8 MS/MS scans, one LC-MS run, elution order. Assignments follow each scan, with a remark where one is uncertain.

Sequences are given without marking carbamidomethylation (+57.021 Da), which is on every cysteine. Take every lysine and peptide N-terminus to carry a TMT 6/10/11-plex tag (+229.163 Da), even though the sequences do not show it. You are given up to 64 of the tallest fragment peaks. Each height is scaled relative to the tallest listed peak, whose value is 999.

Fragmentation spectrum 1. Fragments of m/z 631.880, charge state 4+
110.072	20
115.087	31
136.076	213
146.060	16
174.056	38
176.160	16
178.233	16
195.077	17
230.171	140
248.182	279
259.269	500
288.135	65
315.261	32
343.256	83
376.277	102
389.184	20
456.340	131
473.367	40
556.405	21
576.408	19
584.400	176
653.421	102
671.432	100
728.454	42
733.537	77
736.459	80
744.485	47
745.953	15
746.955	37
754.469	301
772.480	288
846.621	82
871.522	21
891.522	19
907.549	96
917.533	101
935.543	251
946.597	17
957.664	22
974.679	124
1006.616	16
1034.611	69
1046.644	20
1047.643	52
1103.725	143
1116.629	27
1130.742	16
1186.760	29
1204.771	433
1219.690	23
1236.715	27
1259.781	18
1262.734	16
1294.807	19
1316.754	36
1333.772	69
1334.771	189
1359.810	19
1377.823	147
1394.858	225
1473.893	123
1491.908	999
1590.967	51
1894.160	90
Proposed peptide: LLQSTYVPWTEQLKK with an M+3 precursor - 99%
Calculated monoisotopic mass: 2520.4924 Da | Bonds covered: 13 of 14 | Source protein: Spore coat protein I (cotI, O34656) | Residues: 217-231
Annotation:
mz,ion
376.277,y1+
733.537,y2+
846.621,y3+
974.679,y4+
1103.725,y5+
1204.771,y6+
343.256,b1+
456.340,b2+
584.400,b3+
671.432,b4+
772.480,b5+
935.543,b6+
1034.611,b7+
1186.760,y6-H2O+
653.421,b4-H2O+
754.469,b5-H2O+
917.533,b6-H2O+
315.261,a1+
556.405,a3+
744.485,a5+
907.549,a6+
1006.616,a7+
288.135,int. WT
728.454,int. EQLK
136.076,imm(Y)
230.171,whole tag

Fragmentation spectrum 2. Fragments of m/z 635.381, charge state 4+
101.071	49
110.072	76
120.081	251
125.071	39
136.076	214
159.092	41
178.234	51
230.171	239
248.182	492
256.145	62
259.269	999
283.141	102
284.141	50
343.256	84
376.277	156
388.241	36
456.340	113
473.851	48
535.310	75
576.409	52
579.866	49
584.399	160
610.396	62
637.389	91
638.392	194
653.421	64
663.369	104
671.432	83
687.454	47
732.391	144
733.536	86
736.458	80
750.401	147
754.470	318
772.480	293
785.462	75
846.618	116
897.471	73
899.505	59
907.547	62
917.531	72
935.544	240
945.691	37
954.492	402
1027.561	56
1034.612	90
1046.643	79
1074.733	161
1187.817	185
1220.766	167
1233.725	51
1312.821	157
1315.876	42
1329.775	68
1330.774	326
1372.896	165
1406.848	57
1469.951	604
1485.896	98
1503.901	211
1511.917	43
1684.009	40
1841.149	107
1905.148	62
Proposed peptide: ASFQSFGIPGQLEVIKK with an M+2 precursor - 99%
Calculated monoisotopic mass: 2535.5033 Da | Bonds covered: 15 of 16 | Source protein: Blue-light photoreceptor (pfyP, O34627) | Residues: 2-18
Annotation:
mz,ion
376.277,y1+
733.536,y2+
846.618,y3+
945.691,y4+
1074.733,y5+
1187.817,y6+
1315.876,y7+
1372.896,y8+
1469.951,y9+
388.241,b2+
535.310,b3+
663.369,b4+
750.401,b5+
897.471,b6+
954.492,b7+
732.391,b5-H2O+
283.141,int. PGQ
101.071,imm(Q)
120.081,imm(F)
230.171,whole tag

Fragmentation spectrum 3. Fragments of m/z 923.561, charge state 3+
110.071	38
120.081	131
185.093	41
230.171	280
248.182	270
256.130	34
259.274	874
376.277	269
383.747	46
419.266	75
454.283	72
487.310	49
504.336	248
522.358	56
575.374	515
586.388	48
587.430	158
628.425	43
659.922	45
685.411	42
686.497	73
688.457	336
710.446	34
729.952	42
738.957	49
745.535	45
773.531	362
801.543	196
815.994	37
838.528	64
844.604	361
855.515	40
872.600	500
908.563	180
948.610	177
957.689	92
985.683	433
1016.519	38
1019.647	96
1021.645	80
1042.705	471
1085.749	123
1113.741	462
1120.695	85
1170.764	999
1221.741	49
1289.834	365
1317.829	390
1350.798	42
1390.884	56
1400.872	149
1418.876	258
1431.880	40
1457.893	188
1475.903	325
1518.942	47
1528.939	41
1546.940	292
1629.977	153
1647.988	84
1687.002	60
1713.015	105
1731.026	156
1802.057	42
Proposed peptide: KVSVIGAGFTGATTAFLIAQK with an M+1 precursor - 99%
Calculated monoisotopic mass: 2766.6616 Da | Bonds covered: 20 of 20 | Source protein: Malate dehydrogenase (mdh, P49814) | Residues: 7-27
Annotation:
mz,ion
376.277,y1+
504.336,y2+
575.374,y3+
688.457,y4+
801.543,y5+
948.610,y6+
1019.647,y7+
1120.695,y8+
1221.741,y9+
587.430,b1+
686.497,b2+
773.531,b3+
872.600,b4+
985.683,b5+
1042.705,b6+
1113.741,b7+
1170.764,b8+
1317.829,b9+
1418.876,b10+
1475.903,b11+
1546.940,b12+
1647.988,b13+
487.310,y2-NH3+
1400.872,b10-H2O+
1457.893,b11-H2O+
1528.939,b12-H2O+
1629.977,b13-H2O+
1731.026,b14-H2O+
1802.057,b15-H2O+
745.535,a3+
844.604,a4+
957.689,a5+
1085.749,a7+
1289.834,a9+
1390.884,a10+
1518.942,a12+
120.081,imm(F)
230.171,whole tag

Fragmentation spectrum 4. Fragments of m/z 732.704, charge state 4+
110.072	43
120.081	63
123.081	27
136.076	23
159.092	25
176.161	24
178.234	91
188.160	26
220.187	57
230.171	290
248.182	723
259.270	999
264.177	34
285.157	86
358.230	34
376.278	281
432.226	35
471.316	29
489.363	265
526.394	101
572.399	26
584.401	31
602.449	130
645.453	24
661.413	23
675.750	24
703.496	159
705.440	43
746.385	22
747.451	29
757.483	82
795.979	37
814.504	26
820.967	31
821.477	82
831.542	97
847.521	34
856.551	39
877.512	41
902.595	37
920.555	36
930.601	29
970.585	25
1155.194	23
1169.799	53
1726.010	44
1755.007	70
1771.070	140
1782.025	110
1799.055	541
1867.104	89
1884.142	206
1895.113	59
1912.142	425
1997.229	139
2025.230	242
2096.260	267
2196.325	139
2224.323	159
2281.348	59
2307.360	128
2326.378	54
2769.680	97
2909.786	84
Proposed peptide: QILTENRDKLELIAQTLLK with an M+1 precursor - 99%
Calculated monoisotopic mass: 2925.7835 Da | Bonds covered: 11 of 18 | Source protein: ATP-dependent zinc metalloprotease FtsH (ftsH, P37476) | Residues: 570-588
Annotation:
mz,ion
376.278,y1+
489.363,y2+
602.449,y3+
703.496,y4+
902.595,y6+
358.230,b1+
471.316,b2+
584.401,b3+
1799.055,b11+
1912.142,b12+
2025.230,b13+
675.750,b13+++
2096.260,b14+
2224.323,b15+
2326.378,y16-NH3+
1782.025,b11-NH3+
1895.113,b12-NH3+
2307.360,b16-H2O+
1771.070,a11+
1884.142,a12+
1997.229,a13+
2196.325,a15+
230.171,whole tag

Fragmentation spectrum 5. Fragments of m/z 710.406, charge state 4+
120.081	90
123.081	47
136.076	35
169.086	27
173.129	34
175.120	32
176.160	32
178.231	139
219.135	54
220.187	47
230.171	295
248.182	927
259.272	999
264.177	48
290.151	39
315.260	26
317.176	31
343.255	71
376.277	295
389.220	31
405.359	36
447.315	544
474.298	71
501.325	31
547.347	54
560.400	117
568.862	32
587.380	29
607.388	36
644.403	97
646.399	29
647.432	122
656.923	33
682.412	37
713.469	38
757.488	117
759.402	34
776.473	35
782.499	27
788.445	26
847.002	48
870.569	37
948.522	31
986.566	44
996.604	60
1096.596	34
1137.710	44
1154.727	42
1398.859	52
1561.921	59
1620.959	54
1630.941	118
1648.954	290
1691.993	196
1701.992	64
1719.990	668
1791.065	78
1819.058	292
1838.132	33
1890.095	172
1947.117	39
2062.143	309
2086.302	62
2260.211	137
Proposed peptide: LMLGILAGRPFYSAVAGDESIAK with an M+1 precursor - 99%
Calculated monoisotopic mass: 2836.5927 Da | Bonds covered: 19 of 22 | Source protein: 3-phosphoshikimate 1-carboxyvinyltransferase (aroA, P20691) | Residues: 96-118
Annotation:
mz,ion
376.277,y1+
447.315,y2+
560.400,y3+
647.432,y4+
776.473,y5+
948.522,y7+
343.255,b1+
474.298,b2+
587.380,b3+
644.403,b4+
757.488,b5+
870.569,b6+
1154.727,b9+
1398.859,b11+
1561.921,b12+
1648.954,b13+
1719.990,b14+
1819.058,b15+
1890.095,b16+
1947.117,b17+
2062.143,b18+
1137.710,b9-NH3+
568.862,b9-H2O++
1630.941,b13-H2O+
1701.992,b14-H2O+
2260.211,b20-H2O+
315.260,a1+
1620.959,a13+
1691.993,a14+
1791.065,a15+
120.081,imm(F)
136.076,imm(Y)
230.171,whole tag

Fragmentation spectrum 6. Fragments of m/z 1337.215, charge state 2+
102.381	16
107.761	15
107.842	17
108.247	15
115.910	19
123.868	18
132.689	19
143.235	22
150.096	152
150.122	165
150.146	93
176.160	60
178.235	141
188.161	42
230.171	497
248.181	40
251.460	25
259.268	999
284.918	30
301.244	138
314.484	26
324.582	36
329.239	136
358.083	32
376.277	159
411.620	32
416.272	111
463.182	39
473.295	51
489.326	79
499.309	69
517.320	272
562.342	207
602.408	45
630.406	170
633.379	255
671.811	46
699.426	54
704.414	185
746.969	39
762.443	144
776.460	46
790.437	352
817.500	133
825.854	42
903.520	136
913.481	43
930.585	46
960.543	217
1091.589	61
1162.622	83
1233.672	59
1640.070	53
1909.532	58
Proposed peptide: VSTICIGMAASM(ox)GAFLLAAGEK with an M+1 precursor - 99%
Calculated monoisotopic mass: 2671.4153 Da | Bonds covered: 15 of 21 | Source protein: ATP-dependent Clp protease proteolytic subunit (clpP, P80244) | Residues: 88-109
Annotation:
mz,ion
376.277,y1+
562.342,y3+
633.379,y4+
704.414,y5+
817.500,y6+
930.585,y7+
329.239,b1+
416.272,b2+
517.320,b3+
630.406,b4+
790.437,b5+
903.520,b6+
960.543,b7+
1091.589,b8+
1162.622,b9+
499.309,b3-H2O+
301.244,a1+
489.326,a3+
602.408,a4+
762.443,a5+
230.171,whole tag

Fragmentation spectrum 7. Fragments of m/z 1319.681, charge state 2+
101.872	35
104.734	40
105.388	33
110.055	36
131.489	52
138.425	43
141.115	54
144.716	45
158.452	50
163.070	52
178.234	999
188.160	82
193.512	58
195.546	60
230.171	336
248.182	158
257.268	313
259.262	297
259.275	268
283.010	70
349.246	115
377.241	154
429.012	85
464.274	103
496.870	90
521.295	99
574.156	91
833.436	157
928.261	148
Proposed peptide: FSGPNTSPGFLLWQATQSWQR with an M+1 precursor - 60%; else other - 40%
Annotation:
mz,ion
377.241,b1+
464.274,b2+
521.295,b3+
833.436,b6+
349.246,a1+
230.171,whole tag

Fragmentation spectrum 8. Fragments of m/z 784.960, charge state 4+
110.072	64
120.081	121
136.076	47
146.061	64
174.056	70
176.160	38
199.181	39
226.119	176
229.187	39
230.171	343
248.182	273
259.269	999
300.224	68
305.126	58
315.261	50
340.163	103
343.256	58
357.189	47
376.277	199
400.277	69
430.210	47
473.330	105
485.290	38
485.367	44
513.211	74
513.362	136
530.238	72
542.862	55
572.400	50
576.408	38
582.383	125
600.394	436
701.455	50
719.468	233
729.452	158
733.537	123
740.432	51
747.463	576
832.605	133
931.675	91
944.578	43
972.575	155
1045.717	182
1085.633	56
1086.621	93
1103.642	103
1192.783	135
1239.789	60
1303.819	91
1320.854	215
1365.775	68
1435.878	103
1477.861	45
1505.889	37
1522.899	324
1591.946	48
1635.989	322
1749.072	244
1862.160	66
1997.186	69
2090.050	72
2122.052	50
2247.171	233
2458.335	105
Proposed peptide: LGLSFPQNWLLLSDQFNVVKK with an M+3 precursor - 80%; else LGLSFPQN(deam)WLLLSDQFNVVKK with an M+2 precursor - 10%
Either deamidation, or the instrument picked a heavier isotope.
Annotation for the first candidate:
mz,ion
376.277,y1+
733.537,y2+
832.605,y3+
931.675,y4+
1045.717,y5+
1192.783,y6+
1320.854,y7+
1435.878,y8+
1522.899,y9+
1635.989,y10+
1749.072,y11+
1862.160,y12+
343.256,b1+
400.277,b2+
513.362,b3+
600.394,b4+
747.463,b5+
972.575,b7+
1086.621,b8+
1303.819,y7-NH3+
1505.889,y9-NH3+
582.383,b4-H2O+
729.452,b5-H2O+
315.261,a1+
485.367,a3+
572.400,a4+
719.468,a5+
944.578,a7+
226.119,int. PQ
340.163,int. PQN
120.081,imm(F)
230.171,whole tag

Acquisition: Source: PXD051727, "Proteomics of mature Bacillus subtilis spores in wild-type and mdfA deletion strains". The material is from Bacillus subtilis PY79. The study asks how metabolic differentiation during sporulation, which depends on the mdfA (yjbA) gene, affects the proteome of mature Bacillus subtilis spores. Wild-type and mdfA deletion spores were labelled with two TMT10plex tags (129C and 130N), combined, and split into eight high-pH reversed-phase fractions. Conditions of this sample: strain: PY79; material: mature spores; extract: high pH reversed-phase peptide fraction; fraction: 8. For digestion, trypsin was used. Analysis was carried out on Orbitrap Fusion.